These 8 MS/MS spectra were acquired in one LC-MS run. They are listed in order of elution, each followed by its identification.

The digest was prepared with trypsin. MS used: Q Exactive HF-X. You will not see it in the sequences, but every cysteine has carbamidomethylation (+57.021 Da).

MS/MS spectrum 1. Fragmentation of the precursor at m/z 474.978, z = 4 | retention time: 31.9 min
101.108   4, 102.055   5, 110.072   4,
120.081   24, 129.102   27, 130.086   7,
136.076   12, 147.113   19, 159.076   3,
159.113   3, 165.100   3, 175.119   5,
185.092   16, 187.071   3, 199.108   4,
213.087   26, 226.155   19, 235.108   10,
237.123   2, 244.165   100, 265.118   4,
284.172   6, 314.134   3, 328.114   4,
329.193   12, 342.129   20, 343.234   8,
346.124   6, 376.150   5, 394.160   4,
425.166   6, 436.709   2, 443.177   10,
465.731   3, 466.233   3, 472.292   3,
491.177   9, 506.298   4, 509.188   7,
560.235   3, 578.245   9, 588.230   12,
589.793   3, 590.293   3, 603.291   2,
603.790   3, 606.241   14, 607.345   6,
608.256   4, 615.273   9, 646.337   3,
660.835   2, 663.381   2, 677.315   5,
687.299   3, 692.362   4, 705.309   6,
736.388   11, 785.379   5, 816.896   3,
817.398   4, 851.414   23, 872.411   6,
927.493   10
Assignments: a1 = 101.108 | Imm-H = 110.072 | Imm-F = 120.081 | y1-H2O = 129.102 | y1-NH3 = 130.086 | y1 = 147.113 | y2 = 284.172 | y8 2+ = 436.709 | b4-H2O = 472.292 | y5 = 615.273 | b6 = 692.362 | y7 = 785.379 | y8 = 872.411
Best hit: KIFTSDADFSGITDDHK (probable)
Share of listed intensity explained: 21% | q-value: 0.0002 | Measured neutral mass: 1895.883 Da

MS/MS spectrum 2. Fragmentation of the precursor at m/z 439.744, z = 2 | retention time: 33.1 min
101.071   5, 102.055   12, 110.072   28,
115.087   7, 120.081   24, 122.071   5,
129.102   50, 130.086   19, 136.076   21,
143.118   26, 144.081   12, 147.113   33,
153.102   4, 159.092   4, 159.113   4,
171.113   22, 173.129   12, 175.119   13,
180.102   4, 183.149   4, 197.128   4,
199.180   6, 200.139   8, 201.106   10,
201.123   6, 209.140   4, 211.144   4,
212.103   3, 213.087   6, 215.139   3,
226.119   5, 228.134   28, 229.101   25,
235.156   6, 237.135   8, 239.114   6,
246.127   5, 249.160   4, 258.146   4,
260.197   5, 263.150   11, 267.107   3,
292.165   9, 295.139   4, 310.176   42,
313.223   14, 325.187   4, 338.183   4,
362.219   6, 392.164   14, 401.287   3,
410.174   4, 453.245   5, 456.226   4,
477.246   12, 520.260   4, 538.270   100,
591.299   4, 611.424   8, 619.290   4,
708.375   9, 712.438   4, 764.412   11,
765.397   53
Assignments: y1-H2O = 129.102 | y1-NH3 = 130.086 | Imm-Y = 136.076 | a2 = 143.118 | y1 = 147.113 | b2-H2O = 153.102 | b2 = 171.113 | int. IP-CO = 183.149 | a3 = 200.139 | int. PM-CO = 201.106 | int. IP = 211.144 | b3 = 228.134 | int. PM = 229.101 | y2-H2O = 292.165 | y2 = 310.176 | int. GGIP = 325.187 | int. PMY = 392.164 | y4-H2O = 520.260 | y4 = 538.270 | y6 = 708.375 | y7 = 765.397
Best hit: LGGIPMYK (secure)
Share of listed intensity explained: 61% | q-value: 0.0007 | Measured neutral mass: 877.473 Da

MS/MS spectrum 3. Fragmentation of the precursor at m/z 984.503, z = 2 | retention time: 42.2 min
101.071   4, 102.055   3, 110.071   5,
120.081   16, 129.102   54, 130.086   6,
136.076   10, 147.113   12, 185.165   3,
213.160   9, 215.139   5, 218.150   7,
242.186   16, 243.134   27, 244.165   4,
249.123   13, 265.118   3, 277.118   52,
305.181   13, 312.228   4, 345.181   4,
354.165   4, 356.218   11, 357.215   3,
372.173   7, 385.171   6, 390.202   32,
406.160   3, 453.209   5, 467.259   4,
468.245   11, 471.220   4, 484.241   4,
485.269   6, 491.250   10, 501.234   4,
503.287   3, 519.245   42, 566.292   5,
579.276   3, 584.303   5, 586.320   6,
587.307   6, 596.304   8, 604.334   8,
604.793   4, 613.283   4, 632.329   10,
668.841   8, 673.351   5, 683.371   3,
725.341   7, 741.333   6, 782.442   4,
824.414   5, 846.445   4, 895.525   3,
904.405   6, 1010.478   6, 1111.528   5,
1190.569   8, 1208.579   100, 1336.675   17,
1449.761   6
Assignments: Imm-Q = 101.071 | Imm-E = 102.055 | Imm-F = 120.081 | y1-H2O = 129.102 | y1-NH3 = 130.086 | Imm-Y = 136.076 | y1 = 147.113 | int. EL-CO = 215.139 | y2 = 218.150 | int. LK = 242.186 | int. EL = 243.134 | a2 = 249.123 | b2 = 277.118 | y3 = 305.181 | int. LEL = 356.218 | int. PTGE = 385.171 | b3 = 390.202 | y4 = 468.245 | int. PTGEV = 484.241 | a4 = 491.250 | b4-H2O = 501.234 | b4 = 519.245 | y5-NH3 = 579.276 | y5 = 596.304 | a5 = 604.334 | y11 2+ = 604.793 | int. PTGEVE = 613.283 | b5 = 632.329 | y12 2+ = 668.841 | y6 = 725.341 | y7 = 824.414 | y15 2+ = 846.445 | y9 = 1010.478 | y10 = 1111.528 | y11-H2O = 1190.569 | y11 = 1208.579 | y12 = 1336.675 | y13 = 1449.761
Best hit: FELELKPTGEVEQYSAK (secure)
Share of listed intensity explained: 82% | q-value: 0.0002 | Measured neutral mass: 1966.991 Da

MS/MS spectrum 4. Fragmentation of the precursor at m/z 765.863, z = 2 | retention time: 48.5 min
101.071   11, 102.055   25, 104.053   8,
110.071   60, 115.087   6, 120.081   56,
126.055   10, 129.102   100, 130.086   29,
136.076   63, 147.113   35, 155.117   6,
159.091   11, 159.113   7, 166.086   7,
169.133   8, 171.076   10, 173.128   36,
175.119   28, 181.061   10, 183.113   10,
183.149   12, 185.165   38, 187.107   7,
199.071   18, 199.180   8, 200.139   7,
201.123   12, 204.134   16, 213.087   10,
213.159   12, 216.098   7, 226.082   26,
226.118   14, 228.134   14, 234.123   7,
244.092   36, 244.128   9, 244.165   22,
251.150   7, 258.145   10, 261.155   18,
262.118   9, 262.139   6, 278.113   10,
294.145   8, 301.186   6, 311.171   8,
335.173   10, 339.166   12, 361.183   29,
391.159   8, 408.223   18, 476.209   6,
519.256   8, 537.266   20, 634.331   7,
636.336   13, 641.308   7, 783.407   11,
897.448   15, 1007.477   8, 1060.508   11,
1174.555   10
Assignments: a1 = 102.055 | Imm-F = 120.081 | y1-H2O = 129.102 | y1-NH3 = 130.086 | Imm-Y = 136.076 | y1 = 147.113 | a2 = 216.098 | b2-H2O = 226.082 | b2 = 244.092 | y2-NH3 = 244.128 | y2 = 261.155 | b3-H2O = 339.166 | int. EFN = 391.159 | y3 = 408.223 | y4-H2O = 519.256 | y4 = 537.266 | y5 = 636.336 | y6 = 783.407 | y7 = 897.448 | y8 = 1060.508 | y9 = 1174.555
Best hit: ENLNYNFVEFNK (secure)
Share of listed intensity explained: 49% | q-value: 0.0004 | Measured neutral mass: 1529.711 Da

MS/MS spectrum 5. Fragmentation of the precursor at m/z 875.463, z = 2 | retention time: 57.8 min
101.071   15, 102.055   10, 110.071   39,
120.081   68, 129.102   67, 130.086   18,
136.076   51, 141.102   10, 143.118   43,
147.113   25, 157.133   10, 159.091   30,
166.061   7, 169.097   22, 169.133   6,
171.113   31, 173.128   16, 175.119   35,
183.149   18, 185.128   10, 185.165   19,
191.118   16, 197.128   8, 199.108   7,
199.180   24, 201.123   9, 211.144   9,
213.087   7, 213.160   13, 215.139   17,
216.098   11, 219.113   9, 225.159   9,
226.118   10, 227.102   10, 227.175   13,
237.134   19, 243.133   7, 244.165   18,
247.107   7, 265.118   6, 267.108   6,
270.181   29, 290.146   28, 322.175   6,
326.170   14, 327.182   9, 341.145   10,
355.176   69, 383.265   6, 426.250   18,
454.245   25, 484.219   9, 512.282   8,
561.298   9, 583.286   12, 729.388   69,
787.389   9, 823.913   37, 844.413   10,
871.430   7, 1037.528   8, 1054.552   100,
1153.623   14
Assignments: Imm-Q = 101.071 | a1 = 102.055 | y1-H2O = 129.102 | y1-NH3 = 130.086 | y1 = 147.113 | Imm-W = 159.091 | a2 = 215.139 | b2 = 243.133 | b3-H2O = 322.175 | int. PLD = 326.170 | int. PAW = 355.176 | int. PAWV = 454.245 | y5 = 561.298 | int. PAAQNT = 583.286 | y7 = 729.388 | y8 = 844.413 | y10-NH3 = 1037.528 | y10 = 1054.552 | y11 = 1153.623
Best hit: EIPAWVPLDPAAQNTK (probable)
Share of listed intensity explained: 41% | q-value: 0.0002 | Measured neutral mass: 1748.911 Da

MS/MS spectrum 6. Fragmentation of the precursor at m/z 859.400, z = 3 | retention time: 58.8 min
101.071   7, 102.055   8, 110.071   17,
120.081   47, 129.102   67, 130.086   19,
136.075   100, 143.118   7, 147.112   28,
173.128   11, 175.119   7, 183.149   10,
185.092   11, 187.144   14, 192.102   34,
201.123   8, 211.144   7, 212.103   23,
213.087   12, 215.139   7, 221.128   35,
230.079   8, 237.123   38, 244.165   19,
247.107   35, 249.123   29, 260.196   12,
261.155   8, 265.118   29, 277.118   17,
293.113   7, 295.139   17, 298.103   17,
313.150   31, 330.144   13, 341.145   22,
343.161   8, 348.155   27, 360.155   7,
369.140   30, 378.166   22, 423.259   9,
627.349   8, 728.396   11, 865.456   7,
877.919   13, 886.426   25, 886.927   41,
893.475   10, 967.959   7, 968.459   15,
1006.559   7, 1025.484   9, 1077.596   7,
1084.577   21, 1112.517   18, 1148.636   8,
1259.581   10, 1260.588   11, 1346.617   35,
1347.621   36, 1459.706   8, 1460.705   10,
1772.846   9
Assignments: Imm-E = 102.055 | Imm-H = 110.071 | Imm-F = 120.081 | y1-H2O = 129.102 | y1-NH3 = 130.086 | Imm-Y = 136.075 | y1 = 147.112 | int. IS-CO = 173.128 | int. TI-CO = 187.144 | int. IS = 201.123 | int. PN = 212.103 | int. TI = 215.139 | int. TF-CO = 221.128 | a2 = 237.123 | b2-H2O = 247.107 | int. TF = 249.123 | y2 = 260.196 | b2 = 265.118 | int. FE = 277.118 | int. EY = 293.113 | int. PNT-H2O = 295.139 | int. PNT = 313.150 | b3-H2O = 348.155 | int. TFE-H2O = 360.155 | int. TFE = 378.166 | y3 = 423.259 | y5 = 627.349 | y6 = 728.396 | y7 = 865.456 | y15-NH3 2+ = 877.919 | y15 2+ = 886.426 | y15 2+ M+1 = 886.927 | y16 2+ = 967.959 | y16 2+ M+1 = 968.459 | y8 = 1025.484 | y9 = 1112.517 | y10 = 1259.581 | y10 M+1 = 1260.588 | y11 = 1346.617 | y11 M+1 = 1347.621 | y12 = 1459.706 | y12 M+1 = 1460.705
Best hit: YTTFEYPNTISFSCHTGFYLK (secure)
Share of listed intensity explained: 77% | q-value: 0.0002 | Measured neutral mass: 2575.178 Da

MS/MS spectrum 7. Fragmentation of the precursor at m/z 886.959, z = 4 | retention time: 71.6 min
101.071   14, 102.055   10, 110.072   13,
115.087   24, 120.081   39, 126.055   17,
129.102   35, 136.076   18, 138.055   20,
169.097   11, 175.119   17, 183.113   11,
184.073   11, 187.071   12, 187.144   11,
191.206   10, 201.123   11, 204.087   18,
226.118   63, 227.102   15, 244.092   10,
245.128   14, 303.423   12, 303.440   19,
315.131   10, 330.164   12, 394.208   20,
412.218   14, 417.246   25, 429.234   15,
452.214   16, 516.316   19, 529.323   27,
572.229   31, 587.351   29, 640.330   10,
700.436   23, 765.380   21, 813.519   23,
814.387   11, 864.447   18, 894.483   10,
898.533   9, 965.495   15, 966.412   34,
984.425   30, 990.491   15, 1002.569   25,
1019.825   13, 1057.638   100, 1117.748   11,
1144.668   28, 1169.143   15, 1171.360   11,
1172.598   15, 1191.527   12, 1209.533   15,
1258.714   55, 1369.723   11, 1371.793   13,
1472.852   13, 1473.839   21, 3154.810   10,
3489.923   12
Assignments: Imm-Q = 101.071 | Imm-E = 102.055 | Imm-F = 120.081 | int. AP = 169.097 | y1 = 175.119 | int. VT-H2O = 183.113 | b2 = 187.071 | int. VT = 201.123 | int. PQ = 226.118 | int. PE = 227.102 | b3 = 244.092 | int. PF = 245.128 | int. GEQ = 315.131 | int. EVT = 330.164 | int. PQPA = 394.208 | int. SVPQ = 412.218 | y3 = 417.246 | int. PAGPE = 452.214 | y4 = 516.316 | y9 2+ = 529.323 | b6 = 572.229 | y5 = 587.351 | y6 = 700.436 | y7 = 813.519 | b10-H2O = 966.412 | b10 = 984.425 | y9 = 1057.638 | y10 = 1144.668 | b12-H2O = 1191.527 | b12 = 1209.533 | y11 = 1258.714 | y12 = 1371.793 | y13 = 1472.852
Best hit: ADGEQAPESVPQPAGPEALEVTLNSPFLLAVLER (probable)
Share of listed intensity explained: 62% | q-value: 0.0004 | Measured neutral mass: 3543.807 Da

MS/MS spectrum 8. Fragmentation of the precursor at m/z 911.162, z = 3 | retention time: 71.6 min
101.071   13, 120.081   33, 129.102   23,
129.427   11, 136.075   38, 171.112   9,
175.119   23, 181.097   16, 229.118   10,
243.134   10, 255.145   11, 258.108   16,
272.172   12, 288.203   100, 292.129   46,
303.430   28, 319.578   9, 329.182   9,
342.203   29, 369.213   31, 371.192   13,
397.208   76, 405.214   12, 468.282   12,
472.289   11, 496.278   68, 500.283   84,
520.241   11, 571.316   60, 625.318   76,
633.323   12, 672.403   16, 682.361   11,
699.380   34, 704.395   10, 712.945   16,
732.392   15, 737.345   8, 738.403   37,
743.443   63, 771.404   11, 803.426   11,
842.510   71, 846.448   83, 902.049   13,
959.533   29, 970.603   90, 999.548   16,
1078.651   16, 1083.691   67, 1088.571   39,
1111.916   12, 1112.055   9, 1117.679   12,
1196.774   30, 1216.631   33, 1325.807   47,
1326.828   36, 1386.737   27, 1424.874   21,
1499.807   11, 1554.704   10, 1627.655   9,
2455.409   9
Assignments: Imm-Q = 101.071 | Imm-F = 120.081 | Imm-Y = 136.075 | y1 = 175.119 | y2 = 288.203 | b2 = 292.129 | int. LSQ = 329.182 | int. LDL = 342.203 | int. LQE = 371.192 | int. APDL = 397.208 | b3 = 405.214 | y4 = 500.283 | b4 = 520.241 | y5 = 571.316 | b5 = 633.323 | y6 = 699.380 | a6 = 704.395 | b6 = 732.392 | b7 = 803.426 | y7 = 846.448 | y8 = 959.533 | b9-H2O = 999.548 | y9 = 1088.571 | y10 = 1216.631 | y12 = 1386.737 | y13 = 1499.807
Best hit: YQLDLVATLSQLGLQELFQAPDLR (secure)
Share of listed intensity explained: 47% | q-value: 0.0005 | Measured neutral mass: 2730.464 Da